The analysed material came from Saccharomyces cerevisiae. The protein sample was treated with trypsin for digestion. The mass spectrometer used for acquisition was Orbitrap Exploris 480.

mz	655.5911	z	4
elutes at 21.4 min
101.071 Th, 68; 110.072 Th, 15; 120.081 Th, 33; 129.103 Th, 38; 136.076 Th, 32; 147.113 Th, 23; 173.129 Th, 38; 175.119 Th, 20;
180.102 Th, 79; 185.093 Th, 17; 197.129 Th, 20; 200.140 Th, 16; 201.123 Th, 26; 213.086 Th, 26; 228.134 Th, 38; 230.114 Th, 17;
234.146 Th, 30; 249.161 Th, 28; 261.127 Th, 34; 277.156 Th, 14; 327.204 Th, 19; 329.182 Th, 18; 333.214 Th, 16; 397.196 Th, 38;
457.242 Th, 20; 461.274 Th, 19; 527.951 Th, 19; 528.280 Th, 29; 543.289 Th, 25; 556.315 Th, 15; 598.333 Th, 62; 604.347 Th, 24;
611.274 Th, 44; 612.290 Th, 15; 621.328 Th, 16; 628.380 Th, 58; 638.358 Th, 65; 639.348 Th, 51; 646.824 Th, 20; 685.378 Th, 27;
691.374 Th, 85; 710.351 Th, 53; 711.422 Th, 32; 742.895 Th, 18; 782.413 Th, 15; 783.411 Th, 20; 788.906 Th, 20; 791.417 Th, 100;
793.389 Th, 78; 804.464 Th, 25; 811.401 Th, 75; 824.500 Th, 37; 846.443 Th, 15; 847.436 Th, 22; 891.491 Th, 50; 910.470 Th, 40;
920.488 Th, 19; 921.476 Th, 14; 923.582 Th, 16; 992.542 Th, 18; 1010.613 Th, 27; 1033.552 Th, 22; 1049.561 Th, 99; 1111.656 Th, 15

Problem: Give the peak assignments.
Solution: 101.071 immonium Q, 110.072 immonium H, 120.081 immonium F, 129.103 y1-H2O, 136.076 immonium Y, 147.113 y1, 173.129 VT-CO internal, 185.093 PD-CO internal, 200.140 VQ-CO internal, 201.123 VT internal, 213.086 PD internal, 228.134 VQ internal, 234.146 y2, 329.182 TVQ internal, 333.214 y3, 397.196 b7-H2O²⁺, 461.274 y4, 527.951 y15³⁺, 598.333 y5, 604.347 y11-H2O²⁺, 685.378 y13²⁺, 710.351 b6, 711.422 y6, 742.895 y14²⁺, 782.413 y15-H2O²⁺, 783.411 a7, 791.417 y15²⁺, 793.389 b7-H2O, 811.401 b7, 824.500 y7, 846.443 y16-H2O²⁺, 910.470 b8, 923.582 y8, 1010.613 y9, 1111.656 y10

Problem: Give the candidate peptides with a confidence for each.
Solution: KGDYFVTVQPDSGNTSVLIHQVSK
Posterior probability: 0.99

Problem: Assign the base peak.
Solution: At m/z 791.417: y15²⁺, corresponding to the last 15 residues (PDSGNTSVLIHQVSK), charge 2+.

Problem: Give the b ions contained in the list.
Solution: b6, b7 and b8.

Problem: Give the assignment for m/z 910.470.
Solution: The signal at m/z 910.470 is annotated b8: the first 8 residues (KGDYFVTV), charge 1+.